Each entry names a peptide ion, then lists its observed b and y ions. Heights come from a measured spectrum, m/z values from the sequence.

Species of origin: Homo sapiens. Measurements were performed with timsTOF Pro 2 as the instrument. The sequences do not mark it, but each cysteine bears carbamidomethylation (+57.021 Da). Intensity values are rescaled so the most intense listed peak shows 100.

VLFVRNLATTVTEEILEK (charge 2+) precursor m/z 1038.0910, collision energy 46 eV
389.239 ... 75 y3 / 502.324 ... 41 y4 / 615.398 ... 84 b5 / 631.366 ... 67 y5 / 760.409 ... 58 y6 /
842.525 ... 48 b7 / 861.456 ... 100 y7 / 913.562 ... 17 b8 / 960.525 ... 58 y8 / 1014.609 ... 75 b9 /
1115.657 ... 37 b10 / 1162.620 ... 83 y10 / 1214.726 ... 24 b11 / 1233.657 ... 45 y11 / 1315.773 ... 53 b12 /
1444.816 ... 34 b13 / 1460.784 ... 8 y13 / 1573.858 ... 10 b14 / 1686.943 ... 41 b15

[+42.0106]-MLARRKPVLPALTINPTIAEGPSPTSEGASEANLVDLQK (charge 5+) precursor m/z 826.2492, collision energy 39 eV
388.255 ... 68 y3 / 415.243 ... 42 y7++ / 497.803 ... 65 b8++ / 503.282 ... 100 y4 / 602.351 ... 71 y5 /
715.435 ... 35 y6 / 745.455 ... 77 b13++ / 798.477 ... 43 b6 / 801.997 ... 100 b14++ / 829.478 ... 20 y7 /
829.915 ... 62 y16++ / 859.019 ... 72 b15++ / 900.515 ... 15 y8 / 921.958 ... 7 y18++ / 950.468 ... 74 y19++ /
958.069 ... 75 b17++ / 1014.611 ... 68 b18++ / 1029.557 ... 22 y9 / 1107.050 ... 62 y22++ / 1114.651 ... 89 b20++ /
1116.589 ... 44 y10 / 1143.162 ... 74 b21++ / 1157.574 ... 16 y23++ / 1187.627 ... 30 y11 / 1204.735 ... 42 b10 /
1244.648 ... 40 y12 / 1373.691 ... 36 y13 / 1426.730 ... 44 y28++ / 1658.823 ... 50 y16

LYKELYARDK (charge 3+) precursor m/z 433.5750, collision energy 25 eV
262.140 ... 27 y2 / 383.216 ... 14 y6++ / 418.241 ... 34 y3 / 447.738 ... 45 y7++ / 489.278 ... 50 y4 /
511.785 ... 56 y8++ / 534.292 ... 16 b4 / 593.317 ... 34 y9++ / 652.341 ... 46 y5 / 765.425 ... 22 y6 /
894.468 ... 100 y7

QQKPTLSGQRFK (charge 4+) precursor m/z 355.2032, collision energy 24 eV
294.181 ... 28 y2 / 318.185 ... 46 y5++ / 361.701 ... 33 y6++ / 385.219 ... 8 b3 / 418.243 ... 34 y7++ /
450.282 ... 13 y3 / 468.767 ... 31 y8++ / 517.293 ... 42 y9++ / 578.341 ... 28 y4 / 635.362 ... 80 y5 /
636.346 ... 25 b11++ / 696.404 ... 18 b6 / 722.394 ... 100 y6 / 835.478 ... 39 y7 / 936.526 ... 21 y8

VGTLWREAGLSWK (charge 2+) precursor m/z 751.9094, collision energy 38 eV
333.192 ... 100 y2 / 420.224 ... 80 y3 / 533.308 ... 52 y4 / 557.308 ... 79 b5 / 661.367 ... 64 y6 /
842.452 ... 22 b7 / 913.489 ... 74 b8 / 946.510 ... 34 y8 / 970.510 ... 40 b9 / 1083.595 ... 66 b10 /
1170.627 ... 76 b11 / 1245.674 ... 55 y10

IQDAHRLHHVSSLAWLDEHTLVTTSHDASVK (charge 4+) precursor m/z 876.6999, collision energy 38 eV
357.177 ... 59 b3 / 554.792 ... 100 b9++ / 604.326 ... 69 b10++ / 691.358 ... 83 b12++ / 747.900 ... 85 b13++ /
762.886 ... 79 y14++ / 834.458 ... 35 b7 / 876.458 ... 52 b15++ / 876.942 ... 97 y16++ / 945.464 ... 62 y9 /
971.517 ... 56 b8 / 1005.500 ... 51 y18++ / 1044.532 ... 15 y10 / 1062.042 ... 17 y19++ / 1123.564 ... 15 b19++ /
1149.074 ... 63 y21++ / 1157.616 ... 25 y11 / 1198.608 ... 40 y22++ / 1207.644 ... 27 b10 / 1631.821 ... 6 y29++